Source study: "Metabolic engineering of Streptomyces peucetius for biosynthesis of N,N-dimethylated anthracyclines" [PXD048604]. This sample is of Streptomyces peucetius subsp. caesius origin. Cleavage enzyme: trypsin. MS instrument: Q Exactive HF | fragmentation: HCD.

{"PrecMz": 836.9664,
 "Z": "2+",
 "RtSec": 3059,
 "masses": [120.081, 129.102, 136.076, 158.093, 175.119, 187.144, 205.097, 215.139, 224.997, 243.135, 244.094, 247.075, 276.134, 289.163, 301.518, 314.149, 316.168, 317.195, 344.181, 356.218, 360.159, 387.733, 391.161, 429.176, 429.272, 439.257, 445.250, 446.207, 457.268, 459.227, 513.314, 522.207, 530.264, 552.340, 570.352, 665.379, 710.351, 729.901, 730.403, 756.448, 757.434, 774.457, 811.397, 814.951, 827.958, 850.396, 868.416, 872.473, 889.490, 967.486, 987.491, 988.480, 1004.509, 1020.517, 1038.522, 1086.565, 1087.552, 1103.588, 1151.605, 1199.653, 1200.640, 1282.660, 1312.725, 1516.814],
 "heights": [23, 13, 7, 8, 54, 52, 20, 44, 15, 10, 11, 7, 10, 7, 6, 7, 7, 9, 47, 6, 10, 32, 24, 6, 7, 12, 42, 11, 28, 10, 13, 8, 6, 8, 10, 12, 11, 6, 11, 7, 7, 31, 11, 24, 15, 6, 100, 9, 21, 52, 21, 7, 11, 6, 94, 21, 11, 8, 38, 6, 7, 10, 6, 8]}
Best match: TIELLVDDATLASRR
Estimated confidence: 99%
PTMs: none | Formula: C71H125N21O25 | Theoretical neutral mass: 1671.9155 Da | Mass error: +1.6 ppm | Bonds covered: 8 of 14 | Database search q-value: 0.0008 | Species: Streptomyces peucetius | Observed mass: 1671.918 Da | Order taken from the database: T1-I2, A9-R14
Interpreted peaks:
  158.093 y1-NH3
  175.119 y1
  187.144 a2
  215.139 b2
  243.135 IE internal
  344.181 b3
  356.218 IEL internal
  387.733 y7++
  429.272 a4
  439.257 b4-H2O
  445.250 y8++
  457.268 b4
  552.340 b5-H2O
  570.352 b5
  665.379 y12++
  729.901 y13++
  730.403 y13++ iso1
  756.448 y7-H2O
  757.434 y7-NH3
  774.457 y7
  827.958 prec-H2O++
  872.473 y8-NH3
  889.490 y8
  987.491 y9-NH3
  1004.509 y9
  1086.565 y10-NH3
  1103.588 y10
  1199.653 y11-NH3
  1312.725 y12-NH3
Further peaks fit a co-eluting peptide: FGADMLAVGTTYEAAR/2 at m/z 836.91, with b2 205.097, b3 276.134, y3 317.195, b4 391.161, b5 522.207, y6 710.351, y7 811.397, y8 868.416, y9 967.486, y10 1038.522, y11 1151.605